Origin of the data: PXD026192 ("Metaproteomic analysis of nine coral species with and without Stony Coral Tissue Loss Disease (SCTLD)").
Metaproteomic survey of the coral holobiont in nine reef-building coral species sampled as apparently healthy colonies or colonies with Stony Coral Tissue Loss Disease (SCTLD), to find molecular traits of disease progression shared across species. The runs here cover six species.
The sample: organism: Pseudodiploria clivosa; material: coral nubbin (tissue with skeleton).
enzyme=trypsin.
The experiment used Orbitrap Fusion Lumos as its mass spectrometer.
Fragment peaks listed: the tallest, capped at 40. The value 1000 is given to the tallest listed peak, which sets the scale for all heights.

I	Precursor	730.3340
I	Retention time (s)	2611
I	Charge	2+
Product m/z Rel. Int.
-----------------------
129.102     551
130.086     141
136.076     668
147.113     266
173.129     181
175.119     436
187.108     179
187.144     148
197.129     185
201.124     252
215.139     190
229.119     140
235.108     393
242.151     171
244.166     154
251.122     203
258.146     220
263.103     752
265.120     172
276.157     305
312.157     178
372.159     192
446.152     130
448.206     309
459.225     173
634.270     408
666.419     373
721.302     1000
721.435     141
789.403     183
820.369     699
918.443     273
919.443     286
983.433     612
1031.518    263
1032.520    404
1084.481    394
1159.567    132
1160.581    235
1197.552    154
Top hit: FN(deam)LTYVSGEGDEK - 98%
Chemical formula: C64H94N14O25; Calculated mass: 1458.6515 Da; Precursor error: +1.4 ppm; Explained intensity: 67%; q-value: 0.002; Observed mass: 1458.653 Da; Residues whose order the peaks leave open: F1-N2, G8-E9, G10-D11
Identified fragments: 147.11 -> y1 | 276.16 -> y2 | 448.21 -> y4 | 634.27 -> y6 | 721.30 -> y7 | 820.37 -> y8 | 983.43 -> y9 | 1084.48 -> y10 | 263.10 -> b2 | 129.10 -> y1-H2O | 130.09 -> y1-NH3 | 258.15 -> y2-H2O | 459.23 -> b4-H2O | 235.11 -> a2 | 187.11 -> internal VS | 187.14 -> internal LT-CO | 197.13 -> internal LT-H2O | 201.12 -> internal N(deam)L-CO | 215.14 -> internal LT | 229.12 -> internal N(deam)L | 265.12 -> internal TY | 136.08 -> imm(Y)